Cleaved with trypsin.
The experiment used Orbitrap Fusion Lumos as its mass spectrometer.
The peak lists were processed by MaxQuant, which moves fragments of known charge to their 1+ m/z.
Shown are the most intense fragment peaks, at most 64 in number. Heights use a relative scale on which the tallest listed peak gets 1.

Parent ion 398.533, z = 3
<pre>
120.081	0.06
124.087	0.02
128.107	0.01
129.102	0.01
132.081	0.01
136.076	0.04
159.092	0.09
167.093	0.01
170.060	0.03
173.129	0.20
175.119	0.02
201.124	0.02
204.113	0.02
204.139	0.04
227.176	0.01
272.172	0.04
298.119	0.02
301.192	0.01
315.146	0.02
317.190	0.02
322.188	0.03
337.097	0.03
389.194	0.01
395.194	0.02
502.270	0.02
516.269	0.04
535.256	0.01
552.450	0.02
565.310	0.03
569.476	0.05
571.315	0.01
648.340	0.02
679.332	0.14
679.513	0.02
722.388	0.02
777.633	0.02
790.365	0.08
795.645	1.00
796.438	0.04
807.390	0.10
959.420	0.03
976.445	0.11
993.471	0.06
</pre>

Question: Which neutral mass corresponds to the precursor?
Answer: 1192.577 Da, obtained as 3 × (m/z − 1.00728).

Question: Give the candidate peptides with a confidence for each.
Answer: TVWQYH[Carbamidomethyl]FR 90%

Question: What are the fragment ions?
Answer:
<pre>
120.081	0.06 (F immonium)
124.087	0.02 (none)
128.107	0.01 (none)
129.102	0.01 (none)
132.081	0.01 (none)
136.076	0.04 (Y immonium)
159.092	0.09 (W immonium)
167.093	0.01 (none)
170.060	0.03 (none)
173.129	0.20 (a2+)
175.119	0.02 (y1+)
201.124	0.02 (b2+)
204.113	0.02 (none)
204.139	0.04 (none)
227.176	0.01 (none)
272.172	0.04 (none)
298.119	0.02 (none)
301.192	0.01 (none)
315.146	0.02 (none)
317.190	0.02 (none)
322.188	0.03 (y2+)
337.097	0.03 (none)
389.194	0.01 (none)
395.194	0.02 (none)
502.270	0.02 (none)
516.269	0.04 (y3+)
535.256	0.01 (none)
552.450	0.02 (none)
565.310	0.03 (none)
569.476	0.05 (none)
571.315	0.01 (none)
648.340	0.02 (none)
679.332	0.14 (y4+)
679.513	0.02 (none)
722.388	0.02 (none)
777.633	0.02 (none)
790.365	0.08 (y5-NH3+)
795.645	1.00 (none)
796.438	0.04 (none)
807.390	0.10 (y5+)
959.420	0.03 (none)
976.445	0.11 (y6-NH3+)
993.471	0.06 (y6+)
</pre>

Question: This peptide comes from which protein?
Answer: Tyrosine-protein phosphatase non-receptor type 11 (PTPN11, Q06124), residues 414 to 421.

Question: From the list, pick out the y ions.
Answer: y1, y2, y3, y4, y5 and y6.

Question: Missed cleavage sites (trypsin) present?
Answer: None.

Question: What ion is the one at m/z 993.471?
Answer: At m/z 993.471: y6+, corresponding to the last 6 residues (WQYHFR), charge 1+.